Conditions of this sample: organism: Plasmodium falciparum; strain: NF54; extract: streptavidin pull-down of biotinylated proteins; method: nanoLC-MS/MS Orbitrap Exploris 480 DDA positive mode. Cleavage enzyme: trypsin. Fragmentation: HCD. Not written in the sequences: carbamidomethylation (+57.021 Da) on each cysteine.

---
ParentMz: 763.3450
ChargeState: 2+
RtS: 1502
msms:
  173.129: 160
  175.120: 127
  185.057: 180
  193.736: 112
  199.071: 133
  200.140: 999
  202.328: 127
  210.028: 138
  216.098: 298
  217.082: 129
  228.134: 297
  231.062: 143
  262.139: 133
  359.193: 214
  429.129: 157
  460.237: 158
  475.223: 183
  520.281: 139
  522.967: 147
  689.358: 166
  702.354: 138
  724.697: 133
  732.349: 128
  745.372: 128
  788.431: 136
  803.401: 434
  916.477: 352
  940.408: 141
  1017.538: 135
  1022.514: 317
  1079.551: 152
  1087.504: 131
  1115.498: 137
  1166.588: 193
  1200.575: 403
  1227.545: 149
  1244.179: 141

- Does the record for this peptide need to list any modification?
  No, none.

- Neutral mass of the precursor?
  Result 1524.675 Da; calc: (m/z − 1.00728) × 2.

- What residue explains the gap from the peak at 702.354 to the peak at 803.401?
  They sit 101.047 apart, and that matches threonine (T) (residue mass 101.048).

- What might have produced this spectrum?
  DDESYITNIGNER (99%)

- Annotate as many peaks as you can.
  175.120 y1, 231.062 b2, 429.129 b4-H2O, 475.223 y4, 702.354 y6, 803.401 y7, 916.477 y8, 1079.551 y9, 1166.588 y10

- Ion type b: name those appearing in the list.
  b2.

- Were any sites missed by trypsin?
  Missed sites: 0.